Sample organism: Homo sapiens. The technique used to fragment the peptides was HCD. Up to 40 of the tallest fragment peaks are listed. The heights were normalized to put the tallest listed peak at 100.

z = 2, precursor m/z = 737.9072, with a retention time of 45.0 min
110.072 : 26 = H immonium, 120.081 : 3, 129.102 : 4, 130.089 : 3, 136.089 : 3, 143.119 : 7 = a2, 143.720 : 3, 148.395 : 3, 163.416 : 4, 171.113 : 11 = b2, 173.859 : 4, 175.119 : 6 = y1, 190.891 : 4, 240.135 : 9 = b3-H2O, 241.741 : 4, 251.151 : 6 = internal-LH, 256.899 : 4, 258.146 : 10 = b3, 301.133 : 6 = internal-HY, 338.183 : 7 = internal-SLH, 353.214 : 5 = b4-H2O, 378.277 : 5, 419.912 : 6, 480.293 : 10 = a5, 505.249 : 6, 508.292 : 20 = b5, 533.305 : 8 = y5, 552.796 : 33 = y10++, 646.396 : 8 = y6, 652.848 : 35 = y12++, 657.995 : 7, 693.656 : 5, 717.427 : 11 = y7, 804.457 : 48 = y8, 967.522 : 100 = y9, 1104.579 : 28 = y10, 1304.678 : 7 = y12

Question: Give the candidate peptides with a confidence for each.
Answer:
1. AVSLHYSALSSLAR	almost certain, 99%

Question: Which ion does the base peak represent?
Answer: Assignment for m/z 967.522: y9, i.e. the last 9 residues (YSALSSLAR), charge 1+.

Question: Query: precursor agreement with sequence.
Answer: Computed m/z 737.9043, giving +4.0 ppm error.

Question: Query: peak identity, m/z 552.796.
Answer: m/z 552.796: y10++, the last 10 residues (HYSALSSLAR), charge 2+.